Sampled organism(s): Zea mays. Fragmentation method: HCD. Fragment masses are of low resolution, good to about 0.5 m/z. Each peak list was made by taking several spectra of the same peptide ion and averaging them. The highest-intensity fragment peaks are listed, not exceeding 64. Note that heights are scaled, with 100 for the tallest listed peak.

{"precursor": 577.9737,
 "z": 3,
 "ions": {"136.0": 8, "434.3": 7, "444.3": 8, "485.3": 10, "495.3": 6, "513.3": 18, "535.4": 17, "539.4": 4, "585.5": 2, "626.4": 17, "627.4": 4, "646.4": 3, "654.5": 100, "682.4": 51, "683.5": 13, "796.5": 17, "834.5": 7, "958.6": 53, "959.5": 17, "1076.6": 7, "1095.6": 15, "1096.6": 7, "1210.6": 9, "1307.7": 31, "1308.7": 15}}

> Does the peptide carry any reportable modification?
No modifications to list.

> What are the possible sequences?
1) LVVIPDHYIFTSDGR	very high, 99%

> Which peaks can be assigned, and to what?
654.5 -> y11^2, 958.6 -> y8, 682.4 -> y6, 1307.7 -> y11, 535.4 -> y5, 959.5 -> y8 isotope, 1095.6 -> y9, 1308.7 -> y11 isotope, 683.5 -> y6 isotope, 1210.6 -> y10, 136.0 -> immonium Y, 1096.6 -> y9 isotope, 434.3 -> y4, 539.4 -> y9-18^2

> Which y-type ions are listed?
y4, y5, y6, y8, y9, y10 and y11.

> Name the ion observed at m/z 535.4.
m/z 535.4: y5, the last 5 residues (TSDGR), charge 1+.

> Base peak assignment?
The peak at m/z 654.5 belongs to y11^2, i.e. the last 11 residues (PDHYIFTSDGR), charge 2+.